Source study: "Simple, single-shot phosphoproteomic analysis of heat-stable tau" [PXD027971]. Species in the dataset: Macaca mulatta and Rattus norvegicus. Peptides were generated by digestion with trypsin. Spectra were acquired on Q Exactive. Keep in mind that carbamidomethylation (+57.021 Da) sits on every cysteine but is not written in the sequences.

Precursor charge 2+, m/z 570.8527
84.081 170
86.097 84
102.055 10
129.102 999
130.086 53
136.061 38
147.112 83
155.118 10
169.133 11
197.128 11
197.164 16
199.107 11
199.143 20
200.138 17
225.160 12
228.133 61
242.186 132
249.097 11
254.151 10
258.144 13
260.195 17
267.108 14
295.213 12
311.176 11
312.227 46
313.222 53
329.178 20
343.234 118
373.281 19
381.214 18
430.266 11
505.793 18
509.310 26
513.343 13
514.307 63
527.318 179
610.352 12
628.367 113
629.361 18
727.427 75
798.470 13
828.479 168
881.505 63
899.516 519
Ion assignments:
K-NH3 immonium 84.081
L/I immonium 86.097
y1-H2O 129.102
y1-NH3 130.086
y1 147.112
internal-PV-CO 169.133
internal-PV 197.128
internal-TP 199.107
internal-KA 200.138
b2-NH3 225.160
b2 242.186
b3-H2O 295.213
b3 313.222
y3 343.234
internal-PSPV 381.214
y4 430.266
y10-NH3++ 505.793
y5-H2O 509.310
b5 513.343
y10++ 514.307
y5 527.318
y6-H2O 610.352
y6 628.367
y7 727.427
b8 798.470
y8 828.479
y9-H2O 881.505
y9 899.516
Proposed peptide: LKATVTPSPVK (0.99)
Mods: none; Elemental formula: C52H93N13O15; Theoretical neutral mass: 1139.6914 Da; Error: -0.5 ppm; Share of listed intensity explained: 90%; Bond coverage: 9 of 10; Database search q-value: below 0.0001; Order not fixed by the main ion series: P9-V10